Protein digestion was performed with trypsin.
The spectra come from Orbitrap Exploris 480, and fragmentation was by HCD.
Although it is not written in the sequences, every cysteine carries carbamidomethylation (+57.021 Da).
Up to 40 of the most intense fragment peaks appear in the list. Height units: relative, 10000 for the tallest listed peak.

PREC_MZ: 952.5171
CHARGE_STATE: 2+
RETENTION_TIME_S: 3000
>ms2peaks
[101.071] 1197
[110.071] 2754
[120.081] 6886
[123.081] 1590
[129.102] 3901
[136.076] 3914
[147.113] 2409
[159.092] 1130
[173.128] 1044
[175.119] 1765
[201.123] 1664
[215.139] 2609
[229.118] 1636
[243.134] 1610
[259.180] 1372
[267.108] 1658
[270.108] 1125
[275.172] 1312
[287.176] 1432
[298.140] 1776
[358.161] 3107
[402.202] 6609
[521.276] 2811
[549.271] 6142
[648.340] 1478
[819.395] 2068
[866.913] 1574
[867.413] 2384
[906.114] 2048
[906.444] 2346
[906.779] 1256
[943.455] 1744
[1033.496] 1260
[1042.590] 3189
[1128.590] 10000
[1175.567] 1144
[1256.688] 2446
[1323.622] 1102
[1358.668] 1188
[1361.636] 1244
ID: (+26)-IFDFVKPGVITGDDVQK
Probability: 0.40
Observed mass: 1903.020 Da
Peak annotations: imm Q (101.07), imm F (120.08), y_1-H2O (129.10), y_1 (147.11), internal IT (215.14), a_2 (259.18), y_2 (275.17), b_2 (287.18), b_3 (402.20), a_4 (521.28), b_4 (549.27), b_5 (648.34), y_11 (1128.59), y_12 (1256.69)